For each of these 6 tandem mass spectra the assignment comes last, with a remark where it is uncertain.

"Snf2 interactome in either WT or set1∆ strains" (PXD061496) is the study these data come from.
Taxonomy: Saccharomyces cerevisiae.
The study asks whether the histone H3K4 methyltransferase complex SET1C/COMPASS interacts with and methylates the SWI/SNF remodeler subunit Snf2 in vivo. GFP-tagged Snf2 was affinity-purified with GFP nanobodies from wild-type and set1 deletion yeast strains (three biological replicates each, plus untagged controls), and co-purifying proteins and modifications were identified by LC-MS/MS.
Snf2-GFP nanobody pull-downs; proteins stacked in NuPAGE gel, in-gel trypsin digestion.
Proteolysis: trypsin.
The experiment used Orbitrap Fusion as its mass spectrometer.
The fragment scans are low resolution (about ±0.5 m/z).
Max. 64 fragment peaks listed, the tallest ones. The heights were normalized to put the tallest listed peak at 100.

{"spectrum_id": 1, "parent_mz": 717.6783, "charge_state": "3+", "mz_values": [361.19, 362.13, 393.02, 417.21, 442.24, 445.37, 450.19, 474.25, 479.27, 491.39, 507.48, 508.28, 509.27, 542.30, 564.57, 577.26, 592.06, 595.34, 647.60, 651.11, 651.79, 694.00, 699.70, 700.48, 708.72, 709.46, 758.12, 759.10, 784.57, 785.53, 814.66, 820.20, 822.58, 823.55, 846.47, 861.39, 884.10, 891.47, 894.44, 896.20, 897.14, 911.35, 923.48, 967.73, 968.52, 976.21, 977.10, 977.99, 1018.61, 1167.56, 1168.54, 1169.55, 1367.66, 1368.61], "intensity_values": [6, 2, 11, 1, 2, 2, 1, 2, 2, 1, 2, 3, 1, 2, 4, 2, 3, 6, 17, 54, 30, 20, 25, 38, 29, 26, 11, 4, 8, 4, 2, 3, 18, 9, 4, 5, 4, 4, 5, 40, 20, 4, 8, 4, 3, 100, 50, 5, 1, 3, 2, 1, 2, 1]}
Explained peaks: 784.57 [y6]; 393.02 [y6²⁺]; 564.57 [y9²⁺]; 700.48 [y11²⁺]; 758.12 [y12²⁺]; 822.58 [y13²⁺]; 896.20 [y14²⁺]; 976.21 [y15²⁺]; 651.11 [y15³⁺]; 361.19 [b3]; 508.28 [b4]; 911.35 [b7]; 894.44 [b7-NH3]; 362.13 [b3 M+1]; 785.53 [y6 M+1]
Likeliest peptide: SIC[Carbamidomethyl]FENC[Carbamidomethyl]LNNDPEILK[Carbamidomethyl]K 35%; alternatively SIC[Carbamidomethyl]FENC[Carbamidomethyl]LNNDPE[Carbamidomethyl]ILKK 30%
The site of the modification is ambiguous.
Measured neutral mass: 2150.013 Da

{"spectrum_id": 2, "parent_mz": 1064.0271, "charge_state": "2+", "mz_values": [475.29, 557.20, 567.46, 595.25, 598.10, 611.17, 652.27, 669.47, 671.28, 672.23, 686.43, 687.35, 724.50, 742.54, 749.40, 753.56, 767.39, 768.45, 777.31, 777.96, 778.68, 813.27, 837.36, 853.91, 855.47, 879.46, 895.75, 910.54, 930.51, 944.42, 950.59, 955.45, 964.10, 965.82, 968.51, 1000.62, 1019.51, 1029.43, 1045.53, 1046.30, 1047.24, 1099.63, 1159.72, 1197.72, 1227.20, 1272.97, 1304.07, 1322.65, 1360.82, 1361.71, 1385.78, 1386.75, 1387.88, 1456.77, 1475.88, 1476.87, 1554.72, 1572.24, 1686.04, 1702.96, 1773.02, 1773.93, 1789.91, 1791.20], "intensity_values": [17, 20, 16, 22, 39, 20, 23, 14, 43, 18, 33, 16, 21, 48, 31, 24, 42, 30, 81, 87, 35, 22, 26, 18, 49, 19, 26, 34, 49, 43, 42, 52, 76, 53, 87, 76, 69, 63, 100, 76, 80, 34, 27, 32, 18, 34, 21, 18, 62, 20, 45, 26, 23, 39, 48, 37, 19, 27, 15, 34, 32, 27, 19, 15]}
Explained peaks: 557.20 [y5]; 671.28 [y6]; 742.54 [y7]; 855.47 [y8]; 968.51 [y9]; 1197.72 [y11]; 1360.82 [y12]; 1475.88 [y13]; 1702.96 [y15]; 1789.91 [y16]; 895.75 [y16²⁺]; 964.10 [y17²⁺]; 652.27 [b6]; 767.39 [b7]; 930.51 [b8]; 1159.72 [b10]; 1385.78 [b12]; 1456.77 [b13]; 1773.02 [b16]; 749.40 [b7-H2O]; 672.23 [y6 M+1]; 1361.71 [y12 M+1]; 1386.75 [b12 M+1]; 1476.87 [y13 M+1]; 1773.93 [b16 M+1]
Likeliest peptide: ISHSNIDYQTLLANSDHAK 99%
Measured neutral mass: 2126.040 Da

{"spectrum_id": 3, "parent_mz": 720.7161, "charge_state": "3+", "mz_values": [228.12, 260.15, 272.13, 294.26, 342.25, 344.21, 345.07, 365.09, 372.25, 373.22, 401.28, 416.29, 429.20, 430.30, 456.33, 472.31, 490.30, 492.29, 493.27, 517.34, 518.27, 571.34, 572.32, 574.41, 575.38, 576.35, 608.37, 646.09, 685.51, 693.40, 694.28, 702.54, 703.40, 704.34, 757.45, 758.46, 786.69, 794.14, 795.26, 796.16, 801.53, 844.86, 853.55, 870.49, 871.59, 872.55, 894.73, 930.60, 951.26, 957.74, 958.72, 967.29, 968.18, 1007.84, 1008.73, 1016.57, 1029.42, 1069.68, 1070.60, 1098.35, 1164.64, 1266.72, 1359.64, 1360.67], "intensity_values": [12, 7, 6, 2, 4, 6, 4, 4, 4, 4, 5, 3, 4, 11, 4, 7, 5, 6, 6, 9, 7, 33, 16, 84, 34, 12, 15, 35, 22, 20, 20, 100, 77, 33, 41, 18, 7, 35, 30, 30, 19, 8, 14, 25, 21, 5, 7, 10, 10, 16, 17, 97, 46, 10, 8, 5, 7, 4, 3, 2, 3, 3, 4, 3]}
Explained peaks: 260.15 [y2]; 430.30 [y4]; 517.34 [y5]; 574.41 [y6]; 344.21 [y7²⁺]; 801.53 [y8]; 401.28 [y8²⁺]; 930.60 [y9]; 646.09 [y12²⁺]; 702.54 [y13²⁺]; 844.86 [y15²⁺]; 967.29 [y17²⁺]; 228.12 [b2]; 472.31 [b4]; 571.34 [b5]; 757.45 [b6]; 870.49 [b7]; 1359.64 [b11]; 794.14 [b13²⁺]; 951.26 [b17²⁺]; 1007.84 [b18²⁺]; 693.40 [y13-H2O²⁺]; 853.55 [b7-NH3]; 572.32 [b5 M+1]; 575.38 [y6 M+1]; 758.46 [b6 M+1]; 1360.67 [b11 M+1]
Likeliest peptide: NLPFVWLSSE[Carbamidomethyl]ENIGSGLLK 65%; alternatively NLPFVWLSSEE[Carbamidomethyl]NIGSGLLK 10%
The site of the modification is ambiguous.
Measured neutral mass: 2159.126 Da

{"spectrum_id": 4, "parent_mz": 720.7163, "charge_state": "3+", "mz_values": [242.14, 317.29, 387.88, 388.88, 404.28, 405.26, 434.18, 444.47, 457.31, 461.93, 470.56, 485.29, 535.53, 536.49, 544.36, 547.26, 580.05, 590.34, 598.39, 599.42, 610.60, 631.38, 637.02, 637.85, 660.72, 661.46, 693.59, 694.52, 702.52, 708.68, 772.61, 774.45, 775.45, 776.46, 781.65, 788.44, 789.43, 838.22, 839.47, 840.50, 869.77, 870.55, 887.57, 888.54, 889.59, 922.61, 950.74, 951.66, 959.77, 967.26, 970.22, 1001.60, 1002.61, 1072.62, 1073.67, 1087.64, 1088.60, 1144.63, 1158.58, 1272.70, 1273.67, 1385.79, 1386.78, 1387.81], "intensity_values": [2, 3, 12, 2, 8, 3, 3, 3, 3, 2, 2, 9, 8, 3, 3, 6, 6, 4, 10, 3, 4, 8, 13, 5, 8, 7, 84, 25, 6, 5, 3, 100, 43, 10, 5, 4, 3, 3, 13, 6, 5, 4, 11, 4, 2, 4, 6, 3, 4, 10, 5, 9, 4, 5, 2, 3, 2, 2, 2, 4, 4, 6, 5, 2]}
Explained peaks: 317.29 [y3]; 404.28 [y4]; 590.34 [y5]; 774.45 [y7]; 387.88 [y7²⁺]; 887.57 [y8]; 444.47 [y8²⁺]; 1001.60 [y9]; 1072.62 [y10]; 610.60 [y11²⁺]; 781.65 [y15²⁺]; 838.22 [y16²⁺]; 959.77 [y18²⁺]; 242.14 [b2]; 485.29 [b4]; 598.39 [b5]; 839.47 [b8]; 1087.64 [b10]; 544.36 [b10²⁺]; 1158.58 [b11]; 1272.70 [b12]; 637.02 [b12²⁺]; 1385.79 [b13]; 693.59 [b13²⁺]; 535.53 [b10-H2O²⁺]; 457.31 [a4]; 405.26 [y4 M+1]; 599.42 [b5 M+1]; 775.45 [y7 M+1]; 840.50 [b8 M+1]; 888.54 [y8 M+1]; 1002.61 [y9 M+1]; 1073.67 [y10 M+1]; 1088.60 [b10 M+1]; 1273.67 [b12 M+1]; 1386.78 [b13 M+1]
Likeliest peptide: IQGWLGALTM[Oxidation]ANLPSWSLGK via the M+1 peak 99%
Measured neutral mass: 2159.127 Da (M+1 peak)

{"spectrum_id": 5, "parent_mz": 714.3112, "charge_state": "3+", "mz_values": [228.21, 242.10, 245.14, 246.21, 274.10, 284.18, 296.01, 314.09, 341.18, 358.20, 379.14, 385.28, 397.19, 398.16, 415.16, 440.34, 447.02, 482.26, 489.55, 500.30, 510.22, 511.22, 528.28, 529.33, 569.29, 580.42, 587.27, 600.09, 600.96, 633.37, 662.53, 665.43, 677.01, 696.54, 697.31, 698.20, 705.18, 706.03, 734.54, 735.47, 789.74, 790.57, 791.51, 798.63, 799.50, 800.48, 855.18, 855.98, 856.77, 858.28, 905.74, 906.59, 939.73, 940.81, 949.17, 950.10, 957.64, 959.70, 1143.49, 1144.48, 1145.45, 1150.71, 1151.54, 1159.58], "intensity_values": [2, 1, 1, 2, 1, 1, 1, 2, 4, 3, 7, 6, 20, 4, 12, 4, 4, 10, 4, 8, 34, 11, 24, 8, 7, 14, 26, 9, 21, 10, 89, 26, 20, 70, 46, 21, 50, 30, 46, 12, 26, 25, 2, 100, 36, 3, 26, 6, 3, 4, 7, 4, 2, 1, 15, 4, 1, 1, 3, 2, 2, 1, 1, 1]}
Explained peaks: 246.21 [y2]; 440.34 [y7²⁺]; 633.37 [y11²⁺]; 677.01 [y12²⁺]; 734.54 [y13²⁺]; 798.63 [y14²⁺]; 855.18 [y15²⁺]; 905.74 [y16²⁺]; 949.17 [y17²⁺]; 415.16 [b4-H2O]; 528.28 [b5-H2O]; 858.28 [b8-H2O]; 529.33 [b5-H2O M+1]
Likeliest peptide: EDSTIQDSN[Deamidated]GDVKNM[Oxidation]EDVK 75%; alternatively EDSTIQDSNGDVKN[Deamidated]M[Oxidation]EDVK 20%
The site of the modification is ambiguous.
Measured neutral mass: 2139.912 Da

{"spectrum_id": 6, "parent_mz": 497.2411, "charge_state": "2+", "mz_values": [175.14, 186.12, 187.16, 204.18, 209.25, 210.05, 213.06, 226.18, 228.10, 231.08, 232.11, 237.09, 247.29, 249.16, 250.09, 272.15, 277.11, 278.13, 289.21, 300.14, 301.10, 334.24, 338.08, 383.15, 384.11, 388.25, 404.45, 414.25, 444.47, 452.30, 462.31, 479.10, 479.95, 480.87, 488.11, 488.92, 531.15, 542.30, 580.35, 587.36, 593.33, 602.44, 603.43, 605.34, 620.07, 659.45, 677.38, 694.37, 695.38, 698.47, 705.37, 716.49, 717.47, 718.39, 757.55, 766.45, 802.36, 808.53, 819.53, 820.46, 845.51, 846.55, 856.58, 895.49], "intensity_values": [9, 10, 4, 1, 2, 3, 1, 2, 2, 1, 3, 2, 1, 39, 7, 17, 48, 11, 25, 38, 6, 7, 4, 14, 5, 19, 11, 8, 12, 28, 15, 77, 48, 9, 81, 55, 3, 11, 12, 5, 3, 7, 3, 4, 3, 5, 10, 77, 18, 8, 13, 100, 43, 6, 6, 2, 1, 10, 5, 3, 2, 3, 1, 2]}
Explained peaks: 175.14 [y1]; 289.21 [y2]; 452.30 [y3]; 580.35 [y4]; 694.37 [y5]; 404.45 [y6²⁺]; 187.16 [b2]; 300.14 [b3]; 414.25 [b4]; 542.30 [b5]; 705.37 [b6]; 819.53 [b7]; 802.36 [b7-NH3]; 272.15 [a3 or y2-NH3]; 677.38 [y5-NH3 or a6]; 488.11 [p-H2O²⁺]; 695.38 [y5 M+1]; 820.46 [b7 M+1]
Likeliest peptide: [Formyl]-SAINQYNR 85%
Measured neutral mass: 992.468 Da